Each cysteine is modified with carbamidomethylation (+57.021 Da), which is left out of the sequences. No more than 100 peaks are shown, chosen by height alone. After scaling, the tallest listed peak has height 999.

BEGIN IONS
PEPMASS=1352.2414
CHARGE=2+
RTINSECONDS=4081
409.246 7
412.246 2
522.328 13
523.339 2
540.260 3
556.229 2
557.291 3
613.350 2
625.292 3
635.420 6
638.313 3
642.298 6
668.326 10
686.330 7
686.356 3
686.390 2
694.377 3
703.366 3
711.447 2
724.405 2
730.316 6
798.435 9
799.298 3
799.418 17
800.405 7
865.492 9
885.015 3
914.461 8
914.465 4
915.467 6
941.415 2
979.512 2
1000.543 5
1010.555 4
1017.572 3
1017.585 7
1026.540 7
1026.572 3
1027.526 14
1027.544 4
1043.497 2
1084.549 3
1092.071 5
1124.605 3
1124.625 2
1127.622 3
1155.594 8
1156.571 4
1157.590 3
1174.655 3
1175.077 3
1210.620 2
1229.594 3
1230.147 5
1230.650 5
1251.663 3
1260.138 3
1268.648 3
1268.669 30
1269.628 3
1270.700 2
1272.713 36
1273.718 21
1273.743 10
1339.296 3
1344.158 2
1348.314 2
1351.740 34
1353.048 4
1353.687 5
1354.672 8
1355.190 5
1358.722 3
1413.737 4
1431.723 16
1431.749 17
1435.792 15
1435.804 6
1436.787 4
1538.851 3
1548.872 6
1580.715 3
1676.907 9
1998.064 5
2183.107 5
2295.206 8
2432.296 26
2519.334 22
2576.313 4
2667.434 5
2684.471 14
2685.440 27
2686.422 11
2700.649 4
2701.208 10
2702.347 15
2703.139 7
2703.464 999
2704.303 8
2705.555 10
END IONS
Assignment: LASPSTQ[Deamidated]LDIQIYPNPVTEILYVK
Confidence: favoured, 80%
Runners-up: another sequence or form [outside chance, 20%]
Annotation: 409.246 y3, 522.328 y4, 557.291 b6, 635.420 y5, 668.326 b7-18, 686.330 b7, 799.418 b8, 865.492 y7, 914.461 b9, 915.467 b9 M+1, 1000.543 y17-18^2, 1027.526 b10, 1124.605 y19^2, 1155.594 b11, 1251.663 b12-17, 1268.669 b12, 1272.713 y11, 1273.718 y11 M+1, 1413.737 b13-18, 1431.749 b13, 1435.792 y12, 1436.787 y12 M+1, 1548.872 y13, 1676.907 y14, 2295.206 b21, 2432.296 y21, 2519.334 y22, 2703.464 p

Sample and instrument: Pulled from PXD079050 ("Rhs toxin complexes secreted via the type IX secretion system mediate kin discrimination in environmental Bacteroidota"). Sample from Chryseobacterium nematophagum. Sample details: material: culture supernatant (secreted proteins); genotype: wild type; time: overnight culture; extract: TCA precipitation. The digesting enzyme was trypsin. Run on timsTOF HT.